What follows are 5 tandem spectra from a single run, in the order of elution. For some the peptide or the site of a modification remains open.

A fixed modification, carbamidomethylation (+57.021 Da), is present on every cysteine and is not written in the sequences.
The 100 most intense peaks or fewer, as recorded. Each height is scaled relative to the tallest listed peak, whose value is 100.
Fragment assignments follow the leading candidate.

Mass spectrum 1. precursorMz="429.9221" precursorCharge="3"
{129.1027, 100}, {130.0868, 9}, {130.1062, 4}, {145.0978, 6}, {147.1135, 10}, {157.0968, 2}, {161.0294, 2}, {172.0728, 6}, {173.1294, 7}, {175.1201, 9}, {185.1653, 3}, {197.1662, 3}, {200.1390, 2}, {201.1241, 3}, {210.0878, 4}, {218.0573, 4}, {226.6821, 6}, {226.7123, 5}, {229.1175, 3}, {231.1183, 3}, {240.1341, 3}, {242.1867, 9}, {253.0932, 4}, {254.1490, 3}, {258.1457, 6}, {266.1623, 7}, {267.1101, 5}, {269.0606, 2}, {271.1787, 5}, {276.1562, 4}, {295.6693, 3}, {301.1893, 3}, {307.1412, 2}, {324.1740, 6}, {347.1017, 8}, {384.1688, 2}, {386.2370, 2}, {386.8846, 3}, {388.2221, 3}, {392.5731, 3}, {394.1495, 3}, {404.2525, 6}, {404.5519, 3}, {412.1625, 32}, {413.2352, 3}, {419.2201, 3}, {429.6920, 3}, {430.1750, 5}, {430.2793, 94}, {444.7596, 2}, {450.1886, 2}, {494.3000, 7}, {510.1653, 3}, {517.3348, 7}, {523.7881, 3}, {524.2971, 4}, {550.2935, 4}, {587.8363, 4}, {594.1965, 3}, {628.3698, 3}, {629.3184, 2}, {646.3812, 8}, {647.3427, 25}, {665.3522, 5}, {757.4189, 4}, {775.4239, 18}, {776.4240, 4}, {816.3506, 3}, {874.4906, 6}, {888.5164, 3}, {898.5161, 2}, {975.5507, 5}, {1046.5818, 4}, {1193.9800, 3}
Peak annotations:
147.1135  y1 +K
276.1562  y2 +E
404.2525  y3 +K
517.3348  y4 +L
646.3812  y5 +E
775.4239  y6 +E
388.2221  y6 2+
874.4906  y7 +V
975.5507  y8 +T
1046.5818  y9 +A
523.7881  y9 2+
587.8363  y10 2+ +K
242.1867  b2 +IK
129.1027  y1-H2O
130.0868  y1-NH3
258.1457  y2-H2O
386.2370  y3-H2O
628.3698  y5-H2O
757.4189  y6-H2O
301.1893  int. KAT
130.1062  y1-H2O isotope
776.4240  y6 isotope
Likeliest peptide: IKATVEELKEK
Posterior probability: 99%
Runners-up: none found
Elemental formula: C57H102N14O19; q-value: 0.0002; Organism: Homo sapiens

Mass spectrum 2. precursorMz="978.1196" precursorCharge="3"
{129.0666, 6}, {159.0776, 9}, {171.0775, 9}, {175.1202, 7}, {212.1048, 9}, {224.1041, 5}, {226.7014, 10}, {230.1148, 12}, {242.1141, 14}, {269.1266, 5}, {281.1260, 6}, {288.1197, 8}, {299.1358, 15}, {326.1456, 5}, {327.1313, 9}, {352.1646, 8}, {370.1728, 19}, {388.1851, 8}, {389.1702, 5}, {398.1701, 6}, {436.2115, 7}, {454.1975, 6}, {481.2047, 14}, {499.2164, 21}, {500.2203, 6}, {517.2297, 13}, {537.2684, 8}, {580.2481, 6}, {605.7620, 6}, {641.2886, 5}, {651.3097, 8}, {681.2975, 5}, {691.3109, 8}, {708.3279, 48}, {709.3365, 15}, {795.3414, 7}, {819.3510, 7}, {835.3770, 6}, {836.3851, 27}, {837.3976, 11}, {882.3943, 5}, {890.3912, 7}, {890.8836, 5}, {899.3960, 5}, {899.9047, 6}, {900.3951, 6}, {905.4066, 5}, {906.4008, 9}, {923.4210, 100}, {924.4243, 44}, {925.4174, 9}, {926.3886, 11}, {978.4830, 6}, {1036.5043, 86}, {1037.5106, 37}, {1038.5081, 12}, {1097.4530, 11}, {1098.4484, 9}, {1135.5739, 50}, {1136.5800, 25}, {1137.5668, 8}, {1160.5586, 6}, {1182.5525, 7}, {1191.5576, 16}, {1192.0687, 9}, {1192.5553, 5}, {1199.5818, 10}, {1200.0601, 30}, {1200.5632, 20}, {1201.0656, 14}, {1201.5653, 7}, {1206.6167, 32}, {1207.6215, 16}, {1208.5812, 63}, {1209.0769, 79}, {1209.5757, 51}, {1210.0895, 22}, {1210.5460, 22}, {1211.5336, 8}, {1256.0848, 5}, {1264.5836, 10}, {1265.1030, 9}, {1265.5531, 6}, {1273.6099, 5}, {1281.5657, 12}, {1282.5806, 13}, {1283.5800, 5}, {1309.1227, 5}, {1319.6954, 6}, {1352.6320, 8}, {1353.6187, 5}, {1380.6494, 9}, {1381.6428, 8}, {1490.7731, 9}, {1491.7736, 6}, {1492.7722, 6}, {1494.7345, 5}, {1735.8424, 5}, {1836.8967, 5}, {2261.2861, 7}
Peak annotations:
175.1202  y1 +R
436.2115  y4 +SSS
537.2684  y5 +T
651.3097  y6 +N
708.3279  y7 +G
836.3851  y8 +Q
923.4210  y9 +S
1036.5043  y10 +L
1135.5739  y11 +V
1206.6167  y12 +A
1319.6954  y13 +L
1490.7731  y15 +GN
1735.8424  y17 +NM
1836.8967  y18 +T
1208.5812  y24 2+
129.0666  b2 +GA
230.1148  b3 +T
388.1851  b5 +SA
517.2297  b6 +E
899.3960  b19 2+
691.3109  y7-NH3
819.3510  y8-NH3
905.4066  y9-H2O
906.4008  y9-NH3
1199.5818  y24-H2O 2+
1200.0601  y24-NH3 2+
1264.5836  y25-NH3 2+
212.1048  b3-H2O
299.1358  b4-H2O
370.1728  b5-H2O
499.2164  b6-H2O
890.3912  b19-H2O 2+
159.0776  int. SA
224.1041  int. PGS-H2O
242.1141  int. PGS
288.1197  int. SAE
389.1702  int. TSAE
580.2481  int. PGSSNH
500.2203  b6-H2O isotope
709.3365  y7 isotope
899.9047  b19 2+ isotope
924.4243  y9 isotope
1037.5106  y10 isotope
1038.5081  y10 2nd isotope
1136.5800  y11 isotope
1200.5632  y24-NH3 2+ isotope
1201.0656  y24-NH3 2+ 2nd isotope
1201.5653  y24-NH3 2+ 3rd isotope
1207.6215  y12 isotope
1209.0769  y24 2+ isotope
1209.5757  y24 2+ 2nd isotope
1491.7736  y15 isotope
1492.7722  y15 2nd isotope
Likeliest peptide: GATSAEPGSSNHTNMGNLAVLSQGNTSSSR
Posterior probability: 99%
Runners-up: none found
Elemental formula: C115H190N40O48S; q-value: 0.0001; Organism: Homo sapiens

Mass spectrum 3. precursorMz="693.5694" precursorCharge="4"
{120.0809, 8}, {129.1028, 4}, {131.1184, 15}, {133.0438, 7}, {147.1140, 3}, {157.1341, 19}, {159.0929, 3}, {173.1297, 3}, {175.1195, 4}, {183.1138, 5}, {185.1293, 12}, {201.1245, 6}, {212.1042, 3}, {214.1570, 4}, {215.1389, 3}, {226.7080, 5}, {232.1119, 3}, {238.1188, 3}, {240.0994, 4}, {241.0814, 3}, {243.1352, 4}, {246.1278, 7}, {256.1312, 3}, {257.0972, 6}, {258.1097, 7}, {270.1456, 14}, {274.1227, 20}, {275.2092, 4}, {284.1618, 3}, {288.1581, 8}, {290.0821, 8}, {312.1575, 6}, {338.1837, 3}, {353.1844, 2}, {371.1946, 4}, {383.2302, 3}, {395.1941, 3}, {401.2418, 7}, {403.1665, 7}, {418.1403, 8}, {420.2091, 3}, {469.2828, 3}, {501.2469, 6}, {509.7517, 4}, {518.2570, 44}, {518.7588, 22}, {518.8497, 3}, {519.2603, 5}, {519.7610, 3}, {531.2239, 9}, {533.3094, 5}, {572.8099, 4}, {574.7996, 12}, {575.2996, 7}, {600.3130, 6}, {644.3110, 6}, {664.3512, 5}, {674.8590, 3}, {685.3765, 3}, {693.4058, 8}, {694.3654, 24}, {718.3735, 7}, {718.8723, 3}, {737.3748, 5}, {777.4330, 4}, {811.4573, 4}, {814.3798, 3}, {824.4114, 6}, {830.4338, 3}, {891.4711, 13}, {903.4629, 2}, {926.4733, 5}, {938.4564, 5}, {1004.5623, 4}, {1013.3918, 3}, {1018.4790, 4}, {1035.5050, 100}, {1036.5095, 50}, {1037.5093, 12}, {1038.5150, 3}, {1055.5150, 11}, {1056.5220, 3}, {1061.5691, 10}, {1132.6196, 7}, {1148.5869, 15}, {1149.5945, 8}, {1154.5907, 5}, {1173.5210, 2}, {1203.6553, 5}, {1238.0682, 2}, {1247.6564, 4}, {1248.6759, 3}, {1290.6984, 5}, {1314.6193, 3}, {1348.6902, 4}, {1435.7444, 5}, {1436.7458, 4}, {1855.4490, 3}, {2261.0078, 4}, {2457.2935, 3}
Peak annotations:
147.1140  y1 +K
275.2092  y2 +K
811.4573  y7
926.4733  y8 +D
1055.5150  y9 +E
1154.5907  y10 +V
1314.6193  y11 +C
185.1293  b2 +LA
129.1028  y1-H2O
157.1341  a2
120.0809  Imm-F
133.0438  Imm-C(cam)
159.0929  Imm-W
1056.5220  y9 isotope
Likeliest peptide: LALEEENHMGWFCVEDDGNHIKK
Posterior probability: 90%
Runners-up: none found
Elemental formula: C120H179N33O39S2; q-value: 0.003; Organism: Homo sapiens

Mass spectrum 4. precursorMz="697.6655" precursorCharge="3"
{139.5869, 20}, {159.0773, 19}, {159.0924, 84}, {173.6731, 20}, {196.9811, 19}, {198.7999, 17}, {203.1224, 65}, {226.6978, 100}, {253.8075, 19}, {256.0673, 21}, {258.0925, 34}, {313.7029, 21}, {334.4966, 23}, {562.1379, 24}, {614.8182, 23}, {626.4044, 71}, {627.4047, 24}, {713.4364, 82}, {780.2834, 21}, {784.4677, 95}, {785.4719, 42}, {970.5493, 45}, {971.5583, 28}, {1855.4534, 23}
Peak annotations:
626.4044  y5
313.7029  y5 2+
713.4364  y6 +S
784.4677  y7 +A
970.5493  y8 +W
203.1224  a2
159.0773  int. AS
258.0925  int. PC
159.0924  Imm-W
627.4047  y5 isotope
785.4719  y7 isotope
971.5583  y8 isotope
Likeliest peptide: MVESCLGSPCWASPQLLR
Posterior probability: 60%
Runners-up: none found

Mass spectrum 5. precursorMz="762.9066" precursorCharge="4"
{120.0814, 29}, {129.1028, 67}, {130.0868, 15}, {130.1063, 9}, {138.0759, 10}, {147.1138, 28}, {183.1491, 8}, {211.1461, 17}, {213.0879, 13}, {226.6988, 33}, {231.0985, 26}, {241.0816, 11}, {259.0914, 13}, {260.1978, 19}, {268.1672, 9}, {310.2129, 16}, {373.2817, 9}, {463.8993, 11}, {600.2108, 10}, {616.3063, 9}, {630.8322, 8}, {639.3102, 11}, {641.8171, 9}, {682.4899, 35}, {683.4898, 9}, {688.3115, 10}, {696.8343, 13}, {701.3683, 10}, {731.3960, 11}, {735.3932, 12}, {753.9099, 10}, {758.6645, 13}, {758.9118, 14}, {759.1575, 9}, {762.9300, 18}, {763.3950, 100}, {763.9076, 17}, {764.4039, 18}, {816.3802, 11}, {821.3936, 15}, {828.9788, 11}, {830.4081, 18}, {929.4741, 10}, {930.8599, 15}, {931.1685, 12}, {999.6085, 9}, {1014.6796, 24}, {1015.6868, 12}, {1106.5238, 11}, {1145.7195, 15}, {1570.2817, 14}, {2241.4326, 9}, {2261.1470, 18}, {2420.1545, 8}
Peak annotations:
147.1138  y1 +K
260.1978  y2 +L
373.2817  y3 +L
682.4899  y6 +PLV
1014.6796  y9 +GFK
1145.7195  y10 +M
930.8599  y24 3+
259.0914  b2 +EE
639.3102  b10 2+
696.8343  b11 2+ +D
830.4081  b14 2+ +PGL
129.1028  y1-H2O
130.0868  y1-NH3
241.0816  b2-H2O
600.2108  b5-H2O
688.3115  b11-NH3 2+
821.3936  b14-H2O 2+
231.0985  a2
758.6645  precursor-NH3 4+
183.1491  int. PL-CO
211.1461  int. PL
213.0879  int. DP
268.1672  int. PGL
310.2129  int. PLV
120.0814  Imm-F
130.1063  y1-H2O isotope
683.4898  y6 isotope
758.9118  precursor-NH3 4+ isotope
759.1575  precursor-NH3 4+ 2nd isotope
1015.6868  y9 isotope
Likeliest peptide: EETEELKRFDDPGLMLMGFKPLVLLK
Posterior probability: 90%
Runners-up: none found
Elemental formula: C139H226N32O40S2; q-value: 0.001; Organism: Homo sapiens

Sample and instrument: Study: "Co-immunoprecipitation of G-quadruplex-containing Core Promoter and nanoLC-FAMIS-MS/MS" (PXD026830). The sample was prepared from Homo sapiens. Biotinylated G4-containing core promoter DNA on streptavidin beads incubated with HEK293T nuclear extract ± TMPyP4; on-bead two-step trypsin digestion in urea, C18 StageTip desalting; EASY-nLC Hypersil GOLD C18, 3 h gradient, Orbitrap Exploris 480 with FAIMS Pro. Conditions of this sample: strain: HEK293T; material: nuclear extract; extract: pull-down with biotinylated G4-containing core promoter DNA; treatment: vehicle (DMSO). The proteins were cleaved with trypsin. Spectra were recorded on Orbitrap Exploris 480 using HCD fragmentation.